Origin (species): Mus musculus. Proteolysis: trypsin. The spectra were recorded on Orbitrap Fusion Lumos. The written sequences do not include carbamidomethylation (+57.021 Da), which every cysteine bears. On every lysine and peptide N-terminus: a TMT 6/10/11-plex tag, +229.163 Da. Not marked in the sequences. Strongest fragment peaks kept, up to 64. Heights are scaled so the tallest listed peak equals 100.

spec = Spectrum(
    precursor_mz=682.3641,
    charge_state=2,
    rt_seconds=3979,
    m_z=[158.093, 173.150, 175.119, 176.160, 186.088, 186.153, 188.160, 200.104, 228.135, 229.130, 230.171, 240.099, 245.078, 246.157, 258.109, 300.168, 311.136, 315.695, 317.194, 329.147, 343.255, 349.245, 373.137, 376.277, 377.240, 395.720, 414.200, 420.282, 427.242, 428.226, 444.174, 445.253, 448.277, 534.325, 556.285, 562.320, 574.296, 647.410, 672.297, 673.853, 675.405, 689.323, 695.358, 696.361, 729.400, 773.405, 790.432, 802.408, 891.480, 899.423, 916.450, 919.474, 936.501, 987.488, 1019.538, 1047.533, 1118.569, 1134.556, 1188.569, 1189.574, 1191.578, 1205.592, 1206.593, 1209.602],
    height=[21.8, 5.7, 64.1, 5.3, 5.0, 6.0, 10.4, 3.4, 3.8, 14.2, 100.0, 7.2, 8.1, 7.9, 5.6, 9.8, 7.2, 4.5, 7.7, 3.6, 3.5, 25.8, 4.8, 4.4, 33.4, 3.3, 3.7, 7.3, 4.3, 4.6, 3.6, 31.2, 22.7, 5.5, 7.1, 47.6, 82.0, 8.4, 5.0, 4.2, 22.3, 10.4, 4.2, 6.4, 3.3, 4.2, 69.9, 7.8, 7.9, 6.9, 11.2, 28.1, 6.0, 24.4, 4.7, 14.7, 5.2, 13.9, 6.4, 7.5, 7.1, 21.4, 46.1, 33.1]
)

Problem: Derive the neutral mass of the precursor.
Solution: 1362.714 Da, from (m/z − 1.00728) × 2.

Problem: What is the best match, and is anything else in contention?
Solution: FANLN(+0.98)EQAAR 99%

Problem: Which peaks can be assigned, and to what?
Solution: y1 +R = 175.12, y2 +A = 246.16, y3 +A = 317.19, y4 +Q = 445.25, y5 +E = 574.30, y6 +N(+0.98) = 689.32, y7 +L = 802.41, y8 +N = 916.45, y9 +A = 987.49, b1 +F = 377.24, b2 +A = 448.28, b3 +N = 562.32, b4 +L = 675.41, b5 +N(+0.98) = 790.43, b6 +E = 919.47, b7 +Q = 1047.53, b8 +A = 1118.57, y1-NH3 = 158.09, y2-NH3 = 229.13, y3-NH3 = 300.17, y4-H2O = 427.24, y4-NH3 = 428.23, y5-H2O = 556.29, y6-NH3 = 672.30, y8-NH3 = 899.42, b5-NH3 = 773.41, a1 = 349.25, a2 = 420.28, a3 = 534.33, a4 = 647.41, a6 = 891.48, a7 = 1019.54, precursor-NH3²⁺ = 673.85, int(AN) = 186.09, int(QA) = 200.10, int(NL) = 228.14, int(EQ-H2O) = 240.10, int(N(+0.98)E) = 245.08, int(EQ) = 258.11, int(EQA-H2O) = 311.14, int(EQA) = 329.15, int(N(+0.98)EQ) = 373.14, int(ANLN(+0.98)) = 414.20, int(N(+0.98)EQA) = 444.17, cleaved tag = 230.17

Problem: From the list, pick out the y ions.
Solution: y1, y2, y3, y4, y5, y6, y7, y8 and y9.

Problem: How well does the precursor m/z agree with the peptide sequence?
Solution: The expected m/z is 682.3620, making the error +3.1 ppm.

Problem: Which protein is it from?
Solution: Alpha-internexin (Ina, P46660), residues 291 to 300.